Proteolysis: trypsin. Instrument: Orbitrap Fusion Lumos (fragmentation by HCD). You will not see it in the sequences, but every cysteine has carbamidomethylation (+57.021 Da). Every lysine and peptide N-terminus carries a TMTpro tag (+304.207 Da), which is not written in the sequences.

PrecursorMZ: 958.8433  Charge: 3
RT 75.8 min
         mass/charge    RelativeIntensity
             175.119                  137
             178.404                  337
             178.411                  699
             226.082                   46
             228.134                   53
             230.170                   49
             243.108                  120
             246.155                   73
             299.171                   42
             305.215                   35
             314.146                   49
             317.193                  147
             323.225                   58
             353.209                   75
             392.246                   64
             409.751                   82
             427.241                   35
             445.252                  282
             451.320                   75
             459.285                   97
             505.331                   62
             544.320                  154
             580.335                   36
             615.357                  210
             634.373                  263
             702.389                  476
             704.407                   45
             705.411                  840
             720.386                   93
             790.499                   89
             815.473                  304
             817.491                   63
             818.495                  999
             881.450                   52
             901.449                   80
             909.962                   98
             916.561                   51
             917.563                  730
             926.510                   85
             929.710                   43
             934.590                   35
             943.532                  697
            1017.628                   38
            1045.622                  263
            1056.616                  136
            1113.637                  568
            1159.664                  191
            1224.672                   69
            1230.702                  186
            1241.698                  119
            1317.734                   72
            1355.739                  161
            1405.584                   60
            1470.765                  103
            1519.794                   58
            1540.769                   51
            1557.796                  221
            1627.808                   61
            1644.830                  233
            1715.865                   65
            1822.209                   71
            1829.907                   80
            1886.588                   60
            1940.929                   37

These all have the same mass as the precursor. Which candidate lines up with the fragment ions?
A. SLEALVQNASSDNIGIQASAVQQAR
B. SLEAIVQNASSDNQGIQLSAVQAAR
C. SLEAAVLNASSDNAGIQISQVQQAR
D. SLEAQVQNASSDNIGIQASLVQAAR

B
The counts of b and y ions that match are 20 for A, 29 for B, 6 for C and 13 for D.

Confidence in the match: near certain
Assigned peaks:
175.119 y1
228.134 internal VQ
243.108 internal QN
246.155 y2
299.171 internal QGI
305.215 cleaved tag
314.146 internal QNA
317.193 y3
392.246 b1
427.241 y4-18
445.252 y4
505.331 b2
544.320 y5
615.357 y6
634.373 b3
702.389 y7
705.411 b4
790.499 a5
815.473 y8
818.495 b5
917.563 b6
926.510 y9-17
943.532 y9
1017.628 a7
1045.622 b7
1056.616 y10
1113.637 y11
1159.664 b8
1224.672 y12-17
1230.702 b9
1241.698 y12
1317.734 b10
1355.739 y13
1470.765 y14
1519.794 b12
1540.769 y15-17
1557.796 y15
1627.808 y16-17
1644.830 y16
1715.865 y17
1829.907 y18
1940.929 y19-17